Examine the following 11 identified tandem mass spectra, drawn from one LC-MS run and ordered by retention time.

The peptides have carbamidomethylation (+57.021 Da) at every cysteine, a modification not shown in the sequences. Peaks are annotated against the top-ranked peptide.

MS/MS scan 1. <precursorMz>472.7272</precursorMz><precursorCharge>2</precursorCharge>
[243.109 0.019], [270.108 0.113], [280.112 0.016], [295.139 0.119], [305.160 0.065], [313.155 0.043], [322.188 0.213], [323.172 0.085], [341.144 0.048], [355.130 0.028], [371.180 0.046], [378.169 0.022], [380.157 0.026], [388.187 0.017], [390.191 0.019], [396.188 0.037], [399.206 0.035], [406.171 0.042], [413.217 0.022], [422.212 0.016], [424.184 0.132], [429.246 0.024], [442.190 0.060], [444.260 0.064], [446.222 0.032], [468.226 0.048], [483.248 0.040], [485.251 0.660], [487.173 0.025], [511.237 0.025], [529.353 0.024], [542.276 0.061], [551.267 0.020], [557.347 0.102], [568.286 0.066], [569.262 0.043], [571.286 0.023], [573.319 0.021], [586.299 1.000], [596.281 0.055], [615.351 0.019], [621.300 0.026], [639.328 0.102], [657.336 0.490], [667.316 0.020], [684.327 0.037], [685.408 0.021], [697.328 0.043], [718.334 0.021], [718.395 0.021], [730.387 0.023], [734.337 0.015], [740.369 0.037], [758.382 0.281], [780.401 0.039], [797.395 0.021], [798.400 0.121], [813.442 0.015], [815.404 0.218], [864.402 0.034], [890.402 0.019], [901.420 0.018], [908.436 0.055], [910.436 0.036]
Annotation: y4 = 586.299, y3 = 485.251, y5 = 657.336, y6 = 758.382, y7 = 815.404, y2 = 322.188, b3-H2O = 270.108, y5-H2O = 639.328, y4-H2O = 568.286, y2-NH3 = 305.160, b5-H2O = 442.190, b4-H2O = 341.144, y3-NH3 = 468.226, y6-NH3(2+) = 371.180, y6-H2O = 740.369, y7-H2O = 797.395
Possible peptides:
* EGTATYFR (99%)

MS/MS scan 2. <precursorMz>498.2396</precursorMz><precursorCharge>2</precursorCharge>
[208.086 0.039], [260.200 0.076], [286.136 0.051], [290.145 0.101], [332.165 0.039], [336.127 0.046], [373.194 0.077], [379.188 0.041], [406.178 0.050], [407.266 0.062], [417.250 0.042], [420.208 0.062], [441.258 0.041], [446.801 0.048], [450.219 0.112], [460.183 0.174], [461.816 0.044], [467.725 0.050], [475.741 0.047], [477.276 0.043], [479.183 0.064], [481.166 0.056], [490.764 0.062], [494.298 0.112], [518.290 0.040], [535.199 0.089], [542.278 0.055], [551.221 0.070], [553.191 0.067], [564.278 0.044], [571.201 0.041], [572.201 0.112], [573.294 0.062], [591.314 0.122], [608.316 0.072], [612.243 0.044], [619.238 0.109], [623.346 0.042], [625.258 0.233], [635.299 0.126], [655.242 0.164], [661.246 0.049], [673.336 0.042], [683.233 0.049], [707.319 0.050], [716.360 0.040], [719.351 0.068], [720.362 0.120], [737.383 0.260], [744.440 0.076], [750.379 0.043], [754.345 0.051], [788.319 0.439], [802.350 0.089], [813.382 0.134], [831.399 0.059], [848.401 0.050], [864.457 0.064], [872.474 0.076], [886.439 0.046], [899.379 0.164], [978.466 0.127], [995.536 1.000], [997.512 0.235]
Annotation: y6 = 737.383, y5-NH3 = 591.314, y6-NH3 = 720.362, y4 = 494.298, y2 = 260.200, y3 = 407.266, y7-H2O = 848.401, y4-NH3 = 477.276, b5-H2O = 571.201
Possible peptides:
* EEENSFLK (90%)

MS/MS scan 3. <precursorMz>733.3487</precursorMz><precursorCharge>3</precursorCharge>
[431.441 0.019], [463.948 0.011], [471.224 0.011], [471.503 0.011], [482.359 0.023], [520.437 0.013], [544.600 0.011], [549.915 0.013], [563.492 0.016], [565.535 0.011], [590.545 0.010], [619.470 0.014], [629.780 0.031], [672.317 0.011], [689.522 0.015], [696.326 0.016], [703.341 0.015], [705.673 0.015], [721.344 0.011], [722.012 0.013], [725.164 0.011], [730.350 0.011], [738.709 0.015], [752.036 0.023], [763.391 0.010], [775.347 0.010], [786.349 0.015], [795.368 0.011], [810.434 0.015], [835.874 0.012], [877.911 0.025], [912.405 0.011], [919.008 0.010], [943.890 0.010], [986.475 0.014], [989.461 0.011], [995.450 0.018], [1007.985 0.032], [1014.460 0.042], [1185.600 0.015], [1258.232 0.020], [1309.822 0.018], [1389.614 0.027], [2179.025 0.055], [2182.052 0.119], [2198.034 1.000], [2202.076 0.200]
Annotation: prec = 2198.034, b13(2+) = 629.780, b14 = 1389.614, y16(2+) = 877.911, b10-H2O = 995.450, y11 = 1185.600, b16-H2O(2+) = 786.349, y13-H2O(2+) = 703.341, b17-H2O(2+) = 835.874, b16(2+) = 795.368, b9 = 912.405, b8 = 775.347
Possible peptides:
* SPGTTHGHHTSSAMLSVESFK (90%)

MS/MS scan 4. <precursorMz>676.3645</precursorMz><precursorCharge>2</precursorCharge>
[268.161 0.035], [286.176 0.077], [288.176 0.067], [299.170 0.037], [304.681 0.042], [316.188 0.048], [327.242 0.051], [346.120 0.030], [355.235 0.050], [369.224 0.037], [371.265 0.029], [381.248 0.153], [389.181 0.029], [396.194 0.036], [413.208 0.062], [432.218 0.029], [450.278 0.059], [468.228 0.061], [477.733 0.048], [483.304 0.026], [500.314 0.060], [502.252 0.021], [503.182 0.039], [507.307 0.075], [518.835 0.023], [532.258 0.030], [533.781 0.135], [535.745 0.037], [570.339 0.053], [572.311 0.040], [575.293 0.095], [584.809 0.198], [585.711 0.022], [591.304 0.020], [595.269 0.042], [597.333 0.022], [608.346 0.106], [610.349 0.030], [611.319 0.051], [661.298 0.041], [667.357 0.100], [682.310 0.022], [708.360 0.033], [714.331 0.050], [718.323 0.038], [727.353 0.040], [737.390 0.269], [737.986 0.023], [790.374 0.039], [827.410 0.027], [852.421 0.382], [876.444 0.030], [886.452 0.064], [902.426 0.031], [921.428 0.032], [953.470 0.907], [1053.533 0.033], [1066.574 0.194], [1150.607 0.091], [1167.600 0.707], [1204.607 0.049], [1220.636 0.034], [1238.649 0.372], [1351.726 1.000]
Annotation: prec = 1351.726, y8 = 953.470, y10 = 1167.600, y7 = 852.421, y11 = 1238.649, y6 = 737.390, y9 = 1066.574, b4-H2O = 381.248, y9(2+) = 533.781, y5 = 608.346, prec-H2O(2+) = 667.357, y10-H2O(2+) = 575.293, b3 = 286.176, y4 = 507.307, y8-H2O(2+) = 468.228, b5 = 500.314, y3 = 450.278, y11-NH3(2+) = 611.319, TIT internal = 316.188, b3-H2O = 268.161, y11-H2O = 1220.636, b8-H2O = 827.410, b6-H2O = 597.333
Possible peptides:
* IATITDETGKFR (99%)

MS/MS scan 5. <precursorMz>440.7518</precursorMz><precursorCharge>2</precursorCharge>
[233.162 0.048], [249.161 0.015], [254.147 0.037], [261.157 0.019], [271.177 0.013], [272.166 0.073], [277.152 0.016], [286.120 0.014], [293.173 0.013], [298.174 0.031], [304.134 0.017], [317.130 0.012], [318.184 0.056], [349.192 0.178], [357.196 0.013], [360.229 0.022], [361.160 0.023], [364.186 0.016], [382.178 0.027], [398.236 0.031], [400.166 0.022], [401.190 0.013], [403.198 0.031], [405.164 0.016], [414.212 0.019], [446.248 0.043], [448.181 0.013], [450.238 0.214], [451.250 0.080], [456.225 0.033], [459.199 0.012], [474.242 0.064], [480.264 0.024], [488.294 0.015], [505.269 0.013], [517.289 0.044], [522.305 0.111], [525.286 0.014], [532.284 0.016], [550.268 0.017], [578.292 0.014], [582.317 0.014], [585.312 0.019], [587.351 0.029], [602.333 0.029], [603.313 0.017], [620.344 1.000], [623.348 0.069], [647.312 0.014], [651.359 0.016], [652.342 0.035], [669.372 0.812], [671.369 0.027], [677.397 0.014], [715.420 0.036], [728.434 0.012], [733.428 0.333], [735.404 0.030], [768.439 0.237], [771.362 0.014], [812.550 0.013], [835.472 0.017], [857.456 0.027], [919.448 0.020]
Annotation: y6 = 620.344, y7 = 733.428, y4 = 450.238, y3 = 349.192, b3 = 318.184, a2 = 233.162, y7-H2O = 715.420, GITM internal = 403.198, y6-H2O = 602.333, b2 = 261.157, y6-NH3 = 603.313, TMA internal = 304.134, TMA-H2O internal = 286.120
Possible peptides:
* FLGITMAK (99%)
Probable second peptide in the scan: IVFAYLR, 2+, precursor 441.26. Ions: b3 = 360.229, y4 = 522.305, y5 = 669.372, y6 = 768.439

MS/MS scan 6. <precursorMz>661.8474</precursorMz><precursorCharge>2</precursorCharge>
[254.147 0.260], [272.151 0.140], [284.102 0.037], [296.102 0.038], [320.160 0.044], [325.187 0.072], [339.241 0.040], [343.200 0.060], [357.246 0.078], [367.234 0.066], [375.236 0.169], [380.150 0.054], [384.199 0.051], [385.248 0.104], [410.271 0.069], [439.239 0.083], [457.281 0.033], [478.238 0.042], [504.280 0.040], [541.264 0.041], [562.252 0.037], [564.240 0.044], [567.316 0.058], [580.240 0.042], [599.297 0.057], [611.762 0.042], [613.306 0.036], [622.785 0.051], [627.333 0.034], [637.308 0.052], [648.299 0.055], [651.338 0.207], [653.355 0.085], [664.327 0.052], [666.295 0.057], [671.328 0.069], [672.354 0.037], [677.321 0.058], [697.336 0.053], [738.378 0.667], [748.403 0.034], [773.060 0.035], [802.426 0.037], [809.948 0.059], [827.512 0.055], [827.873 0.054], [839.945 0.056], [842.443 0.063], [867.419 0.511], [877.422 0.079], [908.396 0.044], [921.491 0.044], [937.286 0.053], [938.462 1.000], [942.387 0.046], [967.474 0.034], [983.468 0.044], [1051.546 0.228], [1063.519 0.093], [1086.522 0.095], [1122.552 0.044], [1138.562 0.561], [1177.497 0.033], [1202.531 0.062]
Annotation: y8 = 938.462, y6 = 738.378, y10 = 1138.562, y7 = 867.419, b3-H2O = 254.147, y9 = 1051.546, y5 = 651.338, y3 = 375.236, b4 = 385.248, b4-H2O = 367.234, b6-H2O = 567.316, y4 = 504.280, b7 = 672.354
Possible peptides:
* AISIAESFEISR (99%)

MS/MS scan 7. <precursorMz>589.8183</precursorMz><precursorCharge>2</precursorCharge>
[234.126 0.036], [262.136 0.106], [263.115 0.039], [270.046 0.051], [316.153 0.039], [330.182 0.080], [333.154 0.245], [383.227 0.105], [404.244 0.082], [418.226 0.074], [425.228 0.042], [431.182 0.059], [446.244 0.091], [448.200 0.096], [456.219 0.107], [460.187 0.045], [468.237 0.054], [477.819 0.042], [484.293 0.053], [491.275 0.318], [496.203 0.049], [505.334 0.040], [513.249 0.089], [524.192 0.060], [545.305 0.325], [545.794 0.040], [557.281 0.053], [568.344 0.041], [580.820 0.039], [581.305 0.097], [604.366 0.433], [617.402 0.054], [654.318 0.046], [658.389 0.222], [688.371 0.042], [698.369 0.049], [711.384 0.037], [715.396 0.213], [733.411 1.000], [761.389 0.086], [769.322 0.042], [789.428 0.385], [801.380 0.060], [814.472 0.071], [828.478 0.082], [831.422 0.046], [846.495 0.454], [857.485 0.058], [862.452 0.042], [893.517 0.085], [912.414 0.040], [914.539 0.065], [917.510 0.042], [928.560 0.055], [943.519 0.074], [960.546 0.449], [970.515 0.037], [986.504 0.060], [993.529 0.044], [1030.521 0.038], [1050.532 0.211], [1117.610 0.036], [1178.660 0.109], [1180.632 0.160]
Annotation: y7 = 733.411, y8 = 846.495, y9 = 960.546, y6 = 604.366, y10-H2O(2+) = 545.305, y5 = 491.275, b3 = 333.154, y7-H2O = 715.396, prec-NH3(2+) = 581.305, b4 = 446.244, y8-H2O = 828.478, y4 = 404.244, y9-NH3 = 943.519, b5-H2O = 557.281, b6 = 688.371, y10-NH3(2+) = 545.794, prec-H2O(2+) = 580.820
Possible peptides:
* AFNIELSSLGK (90%)

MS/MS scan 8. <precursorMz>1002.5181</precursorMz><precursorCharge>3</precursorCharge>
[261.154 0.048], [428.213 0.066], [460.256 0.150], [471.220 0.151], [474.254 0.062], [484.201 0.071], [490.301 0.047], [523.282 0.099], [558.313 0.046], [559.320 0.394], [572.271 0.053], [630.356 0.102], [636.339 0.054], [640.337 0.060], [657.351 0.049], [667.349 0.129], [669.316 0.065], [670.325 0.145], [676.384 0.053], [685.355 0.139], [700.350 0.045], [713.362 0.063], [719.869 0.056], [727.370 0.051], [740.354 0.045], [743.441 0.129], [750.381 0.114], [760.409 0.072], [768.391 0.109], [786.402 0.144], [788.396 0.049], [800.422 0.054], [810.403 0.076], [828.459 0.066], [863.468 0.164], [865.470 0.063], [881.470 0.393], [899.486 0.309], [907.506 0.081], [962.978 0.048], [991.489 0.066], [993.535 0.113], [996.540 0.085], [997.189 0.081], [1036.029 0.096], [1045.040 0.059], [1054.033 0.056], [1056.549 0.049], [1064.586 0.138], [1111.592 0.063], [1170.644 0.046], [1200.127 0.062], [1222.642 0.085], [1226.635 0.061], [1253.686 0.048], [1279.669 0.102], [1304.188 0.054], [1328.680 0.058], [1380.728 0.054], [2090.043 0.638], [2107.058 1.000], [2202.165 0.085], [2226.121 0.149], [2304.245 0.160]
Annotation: y23 = 2107.058, y23-NH3 = 2090.043, y6 = 559.320, b9-H2O = 881.470, b9 = 899.486, b5 = 471.220, y5 = 460.256, b8 = 786.402, b7 = 685.355, y11 = 1064.586, b7-H2O = 667.349, y8 = 743.441, y10 = 993.535, b8-H2O = 768.391, y7 = 630.356, y14 = 1279.669, b10 = 996.540, y13 = 1222.642, y24-H2O = 2202.165, PAGTT internal = 428.213, y14(2+) = 640.337, y23-H2O(2+) = 1045.040, y23(2+) = 1054.033, y15 = 1380.728, b6 = 572.271, y3 = 261.154
Possible peptides:
* VENGATLTIPAGTTIEGTGGTASYIAVAQGGK (99%)

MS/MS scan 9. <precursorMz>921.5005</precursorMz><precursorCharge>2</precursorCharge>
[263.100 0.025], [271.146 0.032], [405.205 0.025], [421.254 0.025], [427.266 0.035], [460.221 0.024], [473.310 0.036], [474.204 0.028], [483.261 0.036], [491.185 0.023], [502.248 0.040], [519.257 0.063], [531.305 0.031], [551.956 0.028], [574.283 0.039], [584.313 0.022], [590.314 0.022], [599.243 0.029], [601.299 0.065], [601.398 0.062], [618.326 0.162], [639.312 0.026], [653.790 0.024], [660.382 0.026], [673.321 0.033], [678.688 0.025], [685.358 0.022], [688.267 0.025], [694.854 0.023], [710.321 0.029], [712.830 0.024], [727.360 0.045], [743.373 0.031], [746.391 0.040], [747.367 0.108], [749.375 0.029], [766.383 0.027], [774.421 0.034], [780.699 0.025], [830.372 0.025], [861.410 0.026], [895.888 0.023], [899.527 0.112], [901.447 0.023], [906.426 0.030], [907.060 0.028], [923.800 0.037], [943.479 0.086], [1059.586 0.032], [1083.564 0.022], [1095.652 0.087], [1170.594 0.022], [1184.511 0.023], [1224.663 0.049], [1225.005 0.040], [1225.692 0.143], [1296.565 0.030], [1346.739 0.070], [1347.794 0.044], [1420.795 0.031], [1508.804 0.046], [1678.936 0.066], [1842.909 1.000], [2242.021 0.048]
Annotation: b5 = 618.326, y8 = 899.527, b6 = 747.367, y10 = 1095.652, b8 = 943.479, y15 = 1678.936, b5-NH3 = 601.299, b4 = 519.257, y4 = 473.310, y14-H2O(2+) = 774.421
Possible peptides:
* YIQNVEPVPTLDNLVK (90%)

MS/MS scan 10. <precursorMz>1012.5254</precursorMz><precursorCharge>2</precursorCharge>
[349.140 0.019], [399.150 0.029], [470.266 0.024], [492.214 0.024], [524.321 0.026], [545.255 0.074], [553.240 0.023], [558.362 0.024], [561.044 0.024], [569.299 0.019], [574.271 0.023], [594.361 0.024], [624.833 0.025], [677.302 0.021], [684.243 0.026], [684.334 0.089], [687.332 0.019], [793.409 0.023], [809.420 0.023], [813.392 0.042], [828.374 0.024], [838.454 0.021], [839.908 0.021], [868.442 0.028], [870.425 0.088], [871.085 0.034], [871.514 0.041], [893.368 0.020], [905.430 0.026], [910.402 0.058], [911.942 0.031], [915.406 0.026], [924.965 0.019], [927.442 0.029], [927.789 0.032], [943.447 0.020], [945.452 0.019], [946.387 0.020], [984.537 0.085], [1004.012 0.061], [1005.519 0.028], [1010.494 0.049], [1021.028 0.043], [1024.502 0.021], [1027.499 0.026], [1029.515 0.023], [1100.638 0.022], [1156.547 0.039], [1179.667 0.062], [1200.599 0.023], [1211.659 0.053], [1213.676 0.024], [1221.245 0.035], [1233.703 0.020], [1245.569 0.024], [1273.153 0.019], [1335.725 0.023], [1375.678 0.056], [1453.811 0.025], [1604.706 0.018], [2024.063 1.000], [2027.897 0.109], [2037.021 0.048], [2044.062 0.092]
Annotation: prec = 2024.063, b6 = 684.334, y9 = 984.537, prec-NH3(2+) = 1004.012, b8-NH3 = 910.402, y11 = 1211.659, b7 = 813.392, b8 = 927.442, y13 = 1453.811, y5 = 558.362, b5-H2O = 553.240
Possible peptides:
* MNDPILENLNPSQLQAVK (90%)

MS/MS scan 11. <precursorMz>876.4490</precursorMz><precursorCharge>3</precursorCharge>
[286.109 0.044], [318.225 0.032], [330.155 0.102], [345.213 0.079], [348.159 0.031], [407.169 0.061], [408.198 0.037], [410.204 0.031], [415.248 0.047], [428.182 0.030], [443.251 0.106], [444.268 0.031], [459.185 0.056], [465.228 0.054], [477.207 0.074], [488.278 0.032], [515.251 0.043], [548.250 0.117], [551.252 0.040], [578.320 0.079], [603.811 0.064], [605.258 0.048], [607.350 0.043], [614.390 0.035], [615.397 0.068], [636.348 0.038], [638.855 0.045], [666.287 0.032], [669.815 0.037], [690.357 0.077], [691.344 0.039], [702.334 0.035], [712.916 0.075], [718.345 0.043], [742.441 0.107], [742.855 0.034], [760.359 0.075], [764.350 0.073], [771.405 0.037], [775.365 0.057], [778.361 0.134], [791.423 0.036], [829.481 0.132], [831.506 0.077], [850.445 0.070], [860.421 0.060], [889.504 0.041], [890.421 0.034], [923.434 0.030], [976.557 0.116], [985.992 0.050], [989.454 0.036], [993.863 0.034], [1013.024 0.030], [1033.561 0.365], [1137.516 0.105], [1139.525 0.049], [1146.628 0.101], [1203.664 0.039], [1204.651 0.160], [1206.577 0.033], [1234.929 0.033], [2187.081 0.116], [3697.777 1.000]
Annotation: y10 = 1033.561, b7 = 778.361, y8 = 829.481, y9 = 976.557, y7 = 742.441, b4 = 443.251, y3 = 345.213, b7-H2O = 760.359, PYSEAG internal = 605.258, y8(2+) = 415.248, y12 = 1203.664, y6 = 614.390, b11-H2O = 1206.577
Possible peptides:
* LTDIYGDVPYSEAGLGFSQGIVTPK (90%)

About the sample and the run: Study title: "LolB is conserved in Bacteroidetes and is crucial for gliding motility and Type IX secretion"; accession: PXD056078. The sample was sourced from Flavobacterium johnsoniae. Membranes pelleted by ultracentrifugation, inner membrane solubilized with N-lauroylsarcosine; FASP trypsin digestion; nanoElute2 60 min gradient, C18 25 cm column; timsTOF Pro PASEF; PEAKS label-free quantification. Proteins were subjected to digestion with trypsin. The instrument in this experiment was timsTOF Pro.